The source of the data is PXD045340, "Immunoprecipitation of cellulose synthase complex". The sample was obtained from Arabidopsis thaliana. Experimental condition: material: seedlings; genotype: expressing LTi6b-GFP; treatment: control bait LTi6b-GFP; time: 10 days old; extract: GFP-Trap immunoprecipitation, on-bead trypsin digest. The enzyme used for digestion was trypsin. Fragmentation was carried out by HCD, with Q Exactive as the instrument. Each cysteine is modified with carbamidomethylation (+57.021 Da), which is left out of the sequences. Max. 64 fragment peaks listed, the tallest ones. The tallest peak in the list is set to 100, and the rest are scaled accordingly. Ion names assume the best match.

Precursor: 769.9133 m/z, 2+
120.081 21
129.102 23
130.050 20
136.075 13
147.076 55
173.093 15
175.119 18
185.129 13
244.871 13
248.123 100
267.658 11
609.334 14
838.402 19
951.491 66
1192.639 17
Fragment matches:
y2	248.12
b9	951.49
y1	147.08
y1-NH3	130.05
b8	838.40
b12	1192.64
b2	173.09
b6	609.33
int. AL	185.13
Putative peptide: TALSHVDNLIAGVTQ 99%
Modifications: none
Molecular formula: C66H111N19O23
Theoretical neutral mass: 1537.8100 Da
Mass error: +1.3 ppm
Bonds covered: 7 of 14
Neutral mass: 1537.812 Da
Order not shown by the fragments: T1-A2, L3-V6, D7-N8, I10-G12